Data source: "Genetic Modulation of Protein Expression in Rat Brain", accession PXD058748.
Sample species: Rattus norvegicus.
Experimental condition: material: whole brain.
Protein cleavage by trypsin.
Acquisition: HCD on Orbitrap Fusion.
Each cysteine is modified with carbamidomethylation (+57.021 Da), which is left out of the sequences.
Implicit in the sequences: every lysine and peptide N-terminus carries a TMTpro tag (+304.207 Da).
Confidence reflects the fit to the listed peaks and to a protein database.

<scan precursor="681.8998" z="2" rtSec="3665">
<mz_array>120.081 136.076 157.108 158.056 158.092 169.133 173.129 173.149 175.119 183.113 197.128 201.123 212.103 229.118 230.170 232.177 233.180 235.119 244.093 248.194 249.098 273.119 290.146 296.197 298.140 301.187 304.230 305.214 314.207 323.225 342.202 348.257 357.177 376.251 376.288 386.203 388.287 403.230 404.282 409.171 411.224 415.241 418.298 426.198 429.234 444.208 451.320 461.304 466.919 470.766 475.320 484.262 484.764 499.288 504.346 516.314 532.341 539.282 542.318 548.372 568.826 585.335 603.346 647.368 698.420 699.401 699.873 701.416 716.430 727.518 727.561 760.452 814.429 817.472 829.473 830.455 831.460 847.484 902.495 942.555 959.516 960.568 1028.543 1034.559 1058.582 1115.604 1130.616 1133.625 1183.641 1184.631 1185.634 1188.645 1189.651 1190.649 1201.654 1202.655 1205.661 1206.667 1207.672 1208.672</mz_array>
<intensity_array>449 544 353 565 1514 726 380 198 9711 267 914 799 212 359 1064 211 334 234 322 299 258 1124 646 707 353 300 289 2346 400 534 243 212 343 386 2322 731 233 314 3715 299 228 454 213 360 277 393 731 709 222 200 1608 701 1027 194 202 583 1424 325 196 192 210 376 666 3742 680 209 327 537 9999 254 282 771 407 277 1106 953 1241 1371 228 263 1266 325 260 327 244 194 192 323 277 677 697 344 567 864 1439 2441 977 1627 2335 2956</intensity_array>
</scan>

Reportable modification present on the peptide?
No modifications to list.

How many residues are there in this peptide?
10 amino acid residues.

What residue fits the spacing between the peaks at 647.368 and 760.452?
The spacing of 113.084 matches leucine or isoleucine (L/I), whose residue mass is 113.084.

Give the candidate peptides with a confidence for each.
VGADLSLLDR
ID confidence: confident, 99%

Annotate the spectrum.
157.108 y1-H2O | 158.092 y1-NH3 | 173.129 int LS-CO | 175.119 y1 | 183.113 int LS-H2O | 201.123 int LS | 229.118 int DL | 244.093 int GAD | 273.119 y2-NH3 | 290.146 y2 | 296.197 int LSL-H2O | 305.214 tag ion | 314.207 int LSL | 342.202 int LLD | 357.177 int GADL | 376.288 a1 | 386.203 y3-NH3 | 403.230 y3 | 404.282 b1 | 429.234 int DLSL | 461.304 b2 | 499.288 y4-NH3 | 504.346 a3 | 516.314 y4 | 532.341 b3 | 585.335 y5-H2O | 603.346 y5 | 647.368 b4 | 698.420 y6-H2O | 699.401 y6-NH3 | 716.430 y6 | 760.452 b5 | 814.429 y7-NH3 | 829.473 b6-H2O | 831.460 y7 | 847.484 b6 | 902.495 y8 | 942.555 b7-H2O | 959.516 y9 | 960.568 b7

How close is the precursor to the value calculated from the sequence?
The expected m/z is 681.8992, making the error +0.8 ppm.

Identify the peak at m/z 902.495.
For m/z 902.495, the assignment is y8: the last 8 residues (ADLSLLDR), charge 1+.